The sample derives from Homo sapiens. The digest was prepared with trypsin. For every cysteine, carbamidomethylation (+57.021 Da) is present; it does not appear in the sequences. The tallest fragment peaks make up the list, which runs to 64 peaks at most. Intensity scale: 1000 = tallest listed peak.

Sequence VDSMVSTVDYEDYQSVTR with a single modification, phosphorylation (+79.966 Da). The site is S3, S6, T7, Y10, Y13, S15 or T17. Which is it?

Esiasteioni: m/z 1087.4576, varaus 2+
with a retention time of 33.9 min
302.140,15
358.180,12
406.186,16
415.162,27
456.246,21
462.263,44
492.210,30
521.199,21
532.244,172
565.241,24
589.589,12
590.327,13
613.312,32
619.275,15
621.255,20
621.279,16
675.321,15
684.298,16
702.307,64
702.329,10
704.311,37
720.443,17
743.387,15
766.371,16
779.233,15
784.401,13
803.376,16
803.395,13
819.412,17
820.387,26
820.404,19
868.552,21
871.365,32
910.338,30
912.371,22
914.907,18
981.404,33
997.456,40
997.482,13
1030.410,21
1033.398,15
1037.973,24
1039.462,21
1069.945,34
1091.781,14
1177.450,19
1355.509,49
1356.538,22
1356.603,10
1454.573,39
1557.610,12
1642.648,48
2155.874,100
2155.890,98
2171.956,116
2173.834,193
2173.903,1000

It sits on Y10: VDSMVSTVDY[Phospho]EDYQSVTR. Compatible with y10+ at 1355.509 and y11+ at 1454.573: Y10. Not compatible: T7. y8+ at 997.456 and b10+ at 1177.450: consistent with Y10, not with Y13. b6+ at 619.275, y10+ at 1355.509 and y11+ at 1454.573 can be explained by Y10 but not by S6.

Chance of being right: 0.99
Ion assignments: 302.14 -> b3+, 415.16 -> b4-H2O+, 462.26 -> y4+, 532.24 -> b5+, 590.33 -> y5+, 619.28 -> b6+, 702.31 -> b7-H2O+, 871.37 -> y14++, 997.46 -> y8+, 1177.45 -> b10+, 1355.51 -> y10+, 1454.57 -> y11+, 1642.65 -> y13+, 2173.90 -> prec+